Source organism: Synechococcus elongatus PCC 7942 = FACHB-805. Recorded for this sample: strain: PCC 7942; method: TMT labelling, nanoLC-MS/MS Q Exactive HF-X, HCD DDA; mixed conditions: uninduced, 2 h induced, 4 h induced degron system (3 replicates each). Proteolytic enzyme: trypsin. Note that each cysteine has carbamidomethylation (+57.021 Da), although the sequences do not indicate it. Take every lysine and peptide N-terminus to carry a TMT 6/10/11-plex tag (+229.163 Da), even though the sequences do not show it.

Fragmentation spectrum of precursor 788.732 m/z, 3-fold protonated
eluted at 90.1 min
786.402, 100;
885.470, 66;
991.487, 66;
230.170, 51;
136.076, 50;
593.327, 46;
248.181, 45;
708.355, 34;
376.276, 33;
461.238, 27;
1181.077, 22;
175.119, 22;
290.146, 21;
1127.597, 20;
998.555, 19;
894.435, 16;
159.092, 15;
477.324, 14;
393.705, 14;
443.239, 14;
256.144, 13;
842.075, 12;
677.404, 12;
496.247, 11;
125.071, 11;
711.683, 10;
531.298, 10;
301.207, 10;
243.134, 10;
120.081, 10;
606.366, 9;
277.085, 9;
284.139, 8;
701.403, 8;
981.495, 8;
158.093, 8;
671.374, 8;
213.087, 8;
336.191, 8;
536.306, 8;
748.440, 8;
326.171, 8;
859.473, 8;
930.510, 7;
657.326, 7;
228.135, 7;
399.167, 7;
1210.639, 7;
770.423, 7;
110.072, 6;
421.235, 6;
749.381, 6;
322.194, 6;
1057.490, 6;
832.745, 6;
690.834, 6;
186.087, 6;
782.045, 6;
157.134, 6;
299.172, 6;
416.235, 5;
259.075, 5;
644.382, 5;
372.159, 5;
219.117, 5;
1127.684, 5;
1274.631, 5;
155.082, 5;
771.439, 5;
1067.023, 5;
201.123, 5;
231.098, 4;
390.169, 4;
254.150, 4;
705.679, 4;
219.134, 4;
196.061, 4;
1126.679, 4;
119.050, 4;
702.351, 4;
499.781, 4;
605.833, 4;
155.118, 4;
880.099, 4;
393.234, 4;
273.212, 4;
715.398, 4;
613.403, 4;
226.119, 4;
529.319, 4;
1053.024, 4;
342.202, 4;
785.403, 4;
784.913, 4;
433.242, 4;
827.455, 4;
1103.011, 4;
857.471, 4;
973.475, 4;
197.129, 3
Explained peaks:
- 159.09: immonium W
- 197.13: internal VP
- 230.17: tag ion
- 243.13: internal LE
- 256.14: internal PW-28
- 259.08: internal EM[+15.9949]-18
- 273.21: a1
- 277.09: internal EM[+15.9949]
- 284.14: internal PW
- 301.21: b1
- 326.17: internal PLD
- 342.20: internal VLE
- 372.16: internal LEM[+15.9949]-18
- 376.28: y1
- 390.17: internal LEM[+15.9949]
- 399.17: internal PWD
- 433.24: a2
- 461.24: b2
- 496.25: y6^2+
- 536.31: y2
- 593.33: y3
- 671.37: b4
- 708.36: y4
- 786.40: b5
- 857.47: a6
- 885.47: b6
- 894.44: y5
- 973.48: y6-18
- 991.49: y6
- 998.56: b7
- 1127.60: b8
- 1210.64: b9-64
- 1274.63: b9
Proposed sequence: ACPLDVLEM[+15.9949]VPWDGCK (prob. 99%)
Modifications: oxidation on M9; Monoisotopic mass: 2363.1729 Da; Intensity explained: 53%; Bonds covered: 14 of 15; Protein: Photosystem I iron-sulfur center (psaC, Q31QV2); Protein's organism: Synechococcus elongatus; Observed mass: 2363.174 Da; Residues whose order the peaks leave open: P3-L4